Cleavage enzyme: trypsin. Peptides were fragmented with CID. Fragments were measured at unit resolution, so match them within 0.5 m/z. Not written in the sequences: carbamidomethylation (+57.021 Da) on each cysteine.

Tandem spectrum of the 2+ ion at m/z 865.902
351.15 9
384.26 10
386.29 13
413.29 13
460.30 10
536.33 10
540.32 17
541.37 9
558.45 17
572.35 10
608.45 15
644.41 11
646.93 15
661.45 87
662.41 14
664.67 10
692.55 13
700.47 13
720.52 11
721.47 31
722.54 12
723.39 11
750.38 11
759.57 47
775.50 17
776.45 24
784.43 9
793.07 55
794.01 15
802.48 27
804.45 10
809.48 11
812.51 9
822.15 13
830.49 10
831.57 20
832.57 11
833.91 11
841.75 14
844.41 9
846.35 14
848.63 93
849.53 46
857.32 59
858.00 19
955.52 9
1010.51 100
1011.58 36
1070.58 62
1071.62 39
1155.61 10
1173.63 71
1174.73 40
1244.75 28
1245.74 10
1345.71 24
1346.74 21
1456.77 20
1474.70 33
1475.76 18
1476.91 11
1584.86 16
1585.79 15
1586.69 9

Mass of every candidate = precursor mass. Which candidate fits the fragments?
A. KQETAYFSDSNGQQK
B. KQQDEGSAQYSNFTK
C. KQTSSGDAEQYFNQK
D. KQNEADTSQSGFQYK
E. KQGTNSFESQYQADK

A, KQETAYFSDSNGQQK. Matched b and y ion counts: 17 for A, 6 for B, 6 for C, 5 for D and 4 for E.

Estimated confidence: very strong, 99%
Peak labels:
m/z 386.29: b3+
m/z 460.30: y4+
m/z 540.32: b5-H2O+
m/z 558.45: b5+
m/z 644.41: y6-NH3+
m/z 661.45: y6+
m/z 662.41: y6+ isotope
m/z 721.47: b6+
m/z 722.54: b6+ isotope
m/z 776.45: y7+
m/z 793.07: b14++ or y14-H2O++
m/z 857.32: precursor-H2O++
m/z 955.52: b8+
m/z 1010.51: y9+
m/z 1011.58: y9+ isotope
m/z 1070.58: b9+
m/z 1071.62: b9+ isotope
m/z 1155.61: y10-H2O+
m/z 1173.63: y10+
m/z 1174.73: y10+ isotope
m/z 1244.75: y11+
m/z 1245.74: y11+ isotope
m/z 1345.71: y12+
m/z 1346.74: y12+ isotope
m/z 1456.77: b13+
m/z 1474.70: y13+
m/z 1475.76: y13+ isotope
m/z 1584.86: b14+